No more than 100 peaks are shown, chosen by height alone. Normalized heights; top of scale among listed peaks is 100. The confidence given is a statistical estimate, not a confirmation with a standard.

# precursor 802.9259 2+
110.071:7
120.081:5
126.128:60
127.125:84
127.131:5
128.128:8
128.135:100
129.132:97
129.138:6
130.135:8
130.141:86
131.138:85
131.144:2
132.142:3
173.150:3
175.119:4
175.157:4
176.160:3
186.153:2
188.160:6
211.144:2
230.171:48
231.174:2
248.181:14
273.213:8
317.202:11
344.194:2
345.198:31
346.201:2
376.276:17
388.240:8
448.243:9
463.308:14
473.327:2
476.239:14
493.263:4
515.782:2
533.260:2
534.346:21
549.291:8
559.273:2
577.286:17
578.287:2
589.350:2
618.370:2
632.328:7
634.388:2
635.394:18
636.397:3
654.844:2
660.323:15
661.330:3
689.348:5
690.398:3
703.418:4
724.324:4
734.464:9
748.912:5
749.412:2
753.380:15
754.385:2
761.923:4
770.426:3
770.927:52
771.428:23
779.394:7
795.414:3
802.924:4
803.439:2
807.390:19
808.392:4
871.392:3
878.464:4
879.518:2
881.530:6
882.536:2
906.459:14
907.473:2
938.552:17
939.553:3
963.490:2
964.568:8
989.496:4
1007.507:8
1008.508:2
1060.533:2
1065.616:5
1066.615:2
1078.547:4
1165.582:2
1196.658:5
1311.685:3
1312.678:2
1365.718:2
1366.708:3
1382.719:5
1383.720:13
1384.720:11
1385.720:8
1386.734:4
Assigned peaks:
y1 376.276
y2 463.308
y3 534.346
y4 635.394
y5 734.464
y6 881.530
b1 345.198
b2 476.239
b3 577.286
b4 724.324
b5 871.392
y4-NH3 618.370
y7-CH4SO 964.568
y8-CH4SO 1065.616
y9-CH4SO 1196.658
b3-H2O 559.273
b4-CH4SO 660.323
b5-CH4SO 807.390
b6-CH4SO 906.459
b7-CH4SO 1007.507
b8-CH4SO 1078.547
b9-CH4SO 1165.582
a1 317.202
a2 448.243
a3 549.291
precursor-CH4SO(2+) 770.927
precursor(2+) 802.924
immonium F 120.081
cleaved tag 230.171
reporter ion 126.128
reporter ion 127.125
reporter ion 127.131
reporter ion 128.128
reporter ion 128.135
reporter ion 129.132
reporter ion 129.138
reporter ion 130.135
reporter ion 130.141
reporter ion 131.138
reporter ion 131.144
reporter ion iso1 132.142
cleaved tag iso1 231.174
b1 iso1 346.201
b3 iso1 578.287
y4 iso1 636.397
b4-CH4SO iso1 661.330
precursor-CH4SO(2+) iso1 771.428
b5-CH4SO iso1 808.392
y6 iso1 882.536
b7-CH4SO iso1 1008.508
y8-CH4SO iso1 1066.615
Best match: (tmt)-DMTM(ox)FVTASK(tmt), probability 99%
Mods: a TMT 6/10/11-plex tag on the N-terminus, oxidation on M4 and a TMT 6/10/11-plex tag on K10; Monoisotopic mass: 1603.8355 Da; Precursor error: +1.1 ppm; Matched intensity: 81%; Cleavages seen: 9 of 9; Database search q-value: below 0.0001; Source protein: Eukaryotic translation initiation factor 3 subunit I (EIF3I, Q13347); Position in protein: 199-208; Measured neutral mass: 1603.837 Da; Residues whose order the peaks leave open: none

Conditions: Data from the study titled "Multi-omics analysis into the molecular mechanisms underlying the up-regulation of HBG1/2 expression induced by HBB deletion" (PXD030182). Organism: Homo sapiens. Sample details: strain: HUDEP2; material: cells; mixed conditions: wild type and HBB knockout. Enzyme used for proteolysis: trypsin. Instrument: LTQ Orbitrap; fragmentation: HCD.